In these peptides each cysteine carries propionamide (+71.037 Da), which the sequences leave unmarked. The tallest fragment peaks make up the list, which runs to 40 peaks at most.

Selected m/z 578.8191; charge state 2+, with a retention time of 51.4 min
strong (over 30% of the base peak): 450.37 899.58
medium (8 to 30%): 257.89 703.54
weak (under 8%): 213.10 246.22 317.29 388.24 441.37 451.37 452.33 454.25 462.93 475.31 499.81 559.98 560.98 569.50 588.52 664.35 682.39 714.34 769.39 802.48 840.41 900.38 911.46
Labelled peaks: y2 246.22; b3 257.89; y9++ 450.37; y5 475.31; y10++ 499.81; b6 569.50; y6 588.52; y7 703.54; y8 802.48; y9 899.58; y9 13C 900.38
ID: TGVPVDLSAAAR, 99%
PTMs: none
Molecular formula: C49H85N15O17
Monoisotopic mass: 1155.6248 Da
Explained intensity: 88%
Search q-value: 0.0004
From protein: Type 1 encapsulin shell protein (CPZ25_011885, A0A4P9CB05)
Taxon: Eubacterium maltosivorans
Order not shown by the fragments: T1-G2, S8-A10, A11-R12

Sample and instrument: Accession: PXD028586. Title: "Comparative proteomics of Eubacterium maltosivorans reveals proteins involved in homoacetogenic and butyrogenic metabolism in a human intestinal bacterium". Sampled organism(s): Eubacterium maltosivorans. Sample conditions: material: cells; time: late exponential phase. Digest: trypsin. The peptide ions were fragmented by CID; the mass spectrometer was LTQ Orbitrap. The fragment scans are low resolution (about ±0.5 m/z).